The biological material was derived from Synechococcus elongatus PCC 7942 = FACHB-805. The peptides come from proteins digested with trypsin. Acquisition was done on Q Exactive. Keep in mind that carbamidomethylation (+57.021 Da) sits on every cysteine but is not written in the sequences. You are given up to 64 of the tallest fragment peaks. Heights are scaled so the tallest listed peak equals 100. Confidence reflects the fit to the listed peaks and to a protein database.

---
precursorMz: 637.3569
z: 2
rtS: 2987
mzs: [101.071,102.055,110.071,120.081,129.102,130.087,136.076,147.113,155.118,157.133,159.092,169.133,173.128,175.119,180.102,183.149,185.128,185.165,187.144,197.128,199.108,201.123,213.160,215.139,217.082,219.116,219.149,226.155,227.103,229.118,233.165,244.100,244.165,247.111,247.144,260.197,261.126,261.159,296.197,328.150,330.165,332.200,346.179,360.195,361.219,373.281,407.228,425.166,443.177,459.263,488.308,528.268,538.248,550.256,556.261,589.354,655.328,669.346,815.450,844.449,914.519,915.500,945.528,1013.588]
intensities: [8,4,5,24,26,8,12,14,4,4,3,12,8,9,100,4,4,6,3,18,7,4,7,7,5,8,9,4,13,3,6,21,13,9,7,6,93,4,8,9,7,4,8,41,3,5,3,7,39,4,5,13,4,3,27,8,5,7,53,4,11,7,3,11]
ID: LM[Oxidation]VVPETDIIK - almost certain
Modified residues: oxidation on M2 | Chemical formula: C57H100N12O18S | Calculated mass: 1272.6999 Da | Share of listed intensity explained: 52% | Bond coverage: 8 of 10 | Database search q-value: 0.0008 | Precursor neutral mass: 1272.699 Da | Cleavage: one end was not made by the enzyme | Order not shown by the fragments: L1-M2, P5-E6
Ions assigned: 147.113 (y1), 260.197 (y2), 373.281 (y3), 488.308 (y4), 589.354 (y5), 815.450 (y7), 914.519 (y8), 1013.588 (y9), 261.126 (b2), 360.195 (b3), 459.263 (b4), 129.102 (y1-H2O), 130.087 (y1-NH3), 197.128 (b2-CH4SO), 296.197 (b3-CH4SO), 332.200 (a3), 328.150 (internal PET), 330.165 (internal TDI), 346.179 (internal M[Oxidation]VV), 443.177 (internal PETD), 556.261 (internal PETDI), 669.346 (internal PETDII), 102.055 (imm(E))